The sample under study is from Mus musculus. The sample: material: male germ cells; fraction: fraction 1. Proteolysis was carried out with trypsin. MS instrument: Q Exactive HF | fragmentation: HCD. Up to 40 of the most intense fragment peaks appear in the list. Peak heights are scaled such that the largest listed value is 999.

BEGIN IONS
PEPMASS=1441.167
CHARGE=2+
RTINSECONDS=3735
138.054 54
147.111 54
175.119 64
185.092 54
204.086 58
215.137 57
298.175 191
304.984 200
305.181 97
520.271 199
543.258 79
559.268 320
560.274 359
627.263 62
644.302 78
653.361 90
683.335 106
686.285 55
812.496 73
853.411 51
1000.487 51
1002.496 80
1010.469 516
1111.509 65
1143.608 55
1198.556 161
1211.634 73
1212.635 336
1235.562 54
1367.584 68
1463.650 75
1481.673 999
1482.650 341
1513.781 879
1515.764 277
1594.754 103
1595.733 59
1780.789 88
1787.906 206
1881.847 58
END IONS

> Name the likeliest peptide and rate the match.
{"SPIMNTNLETGELPGESTPTEYSQSAK": 0.99}

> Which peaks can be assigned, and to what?
147.111 y1
185.092 b2
298.175 b3
305.181 y3
520.271 y5
543.258 b5
644.302 b6
683.335 y6
853.411 b8-H2O
1000.487 b9
1010.469 y9
1111.509 y10
1198.556 y11
1367.584 y13-NH3
1463.650 y14-H2O
1481.673 y14
1594.754 y15
1780.789 y17
1881.847 y18